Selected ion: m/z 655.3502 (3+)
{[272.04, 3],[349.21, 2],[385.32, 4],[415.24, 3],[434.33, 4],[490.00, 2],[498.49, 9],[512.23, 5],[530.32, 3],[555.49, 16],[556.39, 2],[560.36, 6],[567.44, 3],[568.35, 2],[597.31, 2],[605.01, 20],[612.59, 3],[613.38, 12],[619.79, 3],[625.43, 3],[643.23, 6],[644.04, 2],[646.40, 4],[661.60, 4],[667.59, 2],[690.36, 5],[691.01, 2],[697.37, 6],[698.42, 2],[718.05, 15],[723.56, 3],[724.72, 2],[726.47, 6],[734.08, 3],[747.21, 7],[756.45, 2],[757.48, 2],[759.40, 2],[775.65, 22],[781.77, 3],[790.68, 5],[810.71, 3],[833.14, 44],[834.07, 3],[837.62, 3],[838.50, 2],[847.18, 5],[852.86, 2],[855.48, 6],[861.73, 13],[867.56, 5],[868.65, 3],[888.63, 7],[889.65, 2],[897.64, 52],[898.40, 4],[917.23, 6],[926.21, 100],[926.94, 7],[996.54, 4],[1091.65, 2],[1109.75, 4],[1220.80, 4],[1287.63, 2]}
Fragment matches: 415.24 = b4, 434.33 = y8(2+), 498.49 = y9(2+), 512.23 = b5-18, 530.32 = b5, 555.49 = y10(2+), 560.36 = y5, 605.01 = y11(2+), 643.23 = b6, 644.04 = b6 M+1, 661.60 = y12(2+), 697.37 = y6, 698.42 = y6 M+1, 718.05 = y13(2+), 756.45 = b7, 775.65 = y14(2+), 833.14 = y15(2+), 855.48 = b8, 867.56 = y8, 868.65 = y8 M+1, 897.64 = y16(2+), 926.21 = y17(2+), 996.54 = y9, 1109.75 = y10
Proposed peptides:
1. LGEDDILVIEGIHGLNEK [firm, 99%]
Modifications: none
Monoisotopic mass: 1963.0262 Da
Cleavages seen: 12 of 17
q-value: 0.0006
Protein match: Uridine kinase (SAMN02745229_01534, A0A1M5YJ35)
Location: 388-405
Order taken from the database: G11-I12, G14-K18

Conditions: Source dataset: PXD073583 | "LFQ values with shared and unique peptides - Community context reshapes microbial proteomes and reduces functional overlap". Sample details: medium: YCFA medium. Proteins were digested with trypsin. Fragmentation: CID. The fragment scans are low resolution (about ±0.5 m/z).